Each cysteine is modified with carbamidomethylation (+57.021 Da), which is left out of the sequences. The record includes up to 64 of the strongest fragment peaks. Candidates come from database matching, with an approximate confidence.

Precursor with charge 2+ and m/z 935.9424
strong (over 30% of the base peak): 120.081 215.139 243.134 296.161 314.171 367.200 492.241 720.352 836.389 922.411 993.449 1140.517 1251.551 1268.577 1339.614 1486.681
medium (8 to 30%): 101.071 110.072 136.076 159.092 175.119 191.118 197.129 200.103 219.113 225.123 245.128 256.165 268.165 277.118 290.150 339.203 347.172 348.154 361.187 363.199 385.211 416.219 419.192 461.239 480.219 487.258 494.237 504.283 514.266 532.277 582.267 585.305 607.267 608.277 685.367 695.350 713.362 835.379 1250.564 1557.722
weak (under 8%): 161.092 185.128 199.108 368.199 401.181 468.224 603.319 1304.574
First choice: ELAAFAQFASDLDESTR
Match probability: 99%
PTMs: none | Explained intensity: 81% | Cleavages seen: 14 of 16 | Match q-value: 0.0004 | Order not fixed by the main ion series: E1-L2, S15-T16
What each peak is:
  101.071 imm. Q
  120.081 imm. F
  175.119 y1+
  185.128 int(LA)
  191.118 int(AF-CO)
  200.103 int(AQ)
  215.139 a2+
  219.113 int(AF)
  225.123 b2-H2O+
  243.134 b2+
  256.165 int(LAA)
  290.150 int(AAF)
  296.161 b3-H2O+
  314.171 b3+
  347.172 int(FAQ)
  361.187 int(AAFA)
  363.199 y3+
  367.200 b4-H2O+
  385.211 b4+
  492.241 y4+
  494.237 int(FAQF)
  504.283 a5+
  514.266 b5-H2O+
  532.277 b5+
  585.305 b6-H2O+
  603.319 b6+
  607.267 y5+
  713.362 b7-H2O+
  720.352 y6+
  835.379 y7+
  922.411 y8+
  993.449 y9+
  1140.517 y10+
  1250.564 y11-H2O+
  1251.551 y11-NH3+
  1268.577 y11+
  1339.614 y12+
  1486.681 y13+
  1557.722 y14+

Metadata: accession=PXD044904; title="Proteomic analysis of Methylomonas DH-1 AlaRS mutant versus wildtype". Biological source: Methylomonas sp. Sample details: strain: DH-1; material: cells; medium: nitrate mineral salts medium with 20% methane. The enzyme used for digestion was trypsin. Fragmentation was carried out by HCD, with Q Exactive Plus as the instrument.